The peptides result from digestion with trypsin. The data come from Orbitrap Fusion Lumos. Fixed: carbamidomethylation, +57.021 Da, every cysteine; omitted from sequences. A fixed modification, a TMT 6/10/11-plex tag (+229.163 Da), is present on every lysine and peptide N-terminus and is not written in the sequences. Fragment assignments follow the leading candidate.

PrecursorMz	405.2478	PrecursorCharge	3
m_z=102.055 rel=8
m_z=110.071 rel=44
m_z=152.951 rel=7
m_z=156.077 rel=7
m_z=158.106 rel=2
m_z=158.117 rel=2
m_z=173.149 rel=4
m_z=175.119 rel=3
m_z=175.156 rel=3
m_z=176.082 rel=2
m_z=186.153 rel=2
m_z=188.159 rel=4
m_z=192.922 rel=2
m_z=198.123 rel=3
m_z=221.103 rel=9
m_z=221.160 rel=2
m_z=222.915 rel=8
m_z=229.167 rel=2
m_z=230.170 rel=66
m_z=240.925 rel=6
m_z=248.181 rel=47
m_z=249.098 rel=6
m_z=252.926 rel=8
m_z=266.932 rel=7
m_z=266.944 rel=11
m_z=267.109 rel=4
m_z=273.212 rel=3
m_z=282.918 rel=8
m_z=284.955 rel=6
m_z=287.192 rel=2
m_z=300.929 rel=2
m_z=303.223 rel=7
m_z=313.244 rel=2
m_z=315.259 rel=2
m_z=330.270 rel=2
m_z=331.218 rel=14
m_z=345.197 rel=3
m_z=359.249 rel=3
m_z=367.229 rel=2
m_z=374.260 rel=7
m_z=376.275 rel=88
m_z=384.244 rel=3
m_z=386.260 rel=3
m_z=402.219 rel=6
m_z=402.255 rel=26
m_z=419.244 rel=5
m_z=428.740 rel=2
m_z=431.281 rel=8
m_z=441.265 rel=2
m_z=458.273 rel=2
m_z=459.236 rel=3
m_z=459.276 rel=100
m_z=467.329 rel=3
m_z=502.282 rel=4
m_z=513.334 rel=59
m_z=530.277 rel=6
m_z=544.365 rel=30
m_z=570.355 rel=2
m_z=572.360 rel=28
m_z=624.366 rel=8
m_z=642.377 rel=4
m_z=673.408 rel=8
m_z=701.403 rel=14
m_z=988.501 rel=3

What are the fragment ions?
mz,ion
376.275,y1 +K
513.334,y2 +H
642.377,y3 +E
331.218,b1 +T
402.255,b2 +A
459.276,b3 +G
572.360,b4 +L
701.403,b5 +E
359.249,y1-NH3
624.366,y3-H2O
384.244,b2-H2O
441.265,b3-H2O
303.223,a1
374.260,a2
431.281,a3
544.365,a4
673.408,a5
249.098,EH-H2O internal
267.109,EH internal
102.055,imm(E)
110.071,imm(H)
230.170,intact tag

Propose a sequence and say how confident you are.
TAGLEHK (very strong)

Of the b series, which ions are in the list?
b1, b2, b3, b4 and b5.

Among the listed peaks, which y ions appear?
y1, y2 and y3.

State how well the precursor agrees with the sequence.
Taking 405.2483 as the calculated m/z, the error equals -1.4 ppm.

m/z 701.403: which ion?
The peak at m/z 701.403 belongs to b5, i.e. the first 5 residues (TAGLE), charge 1+.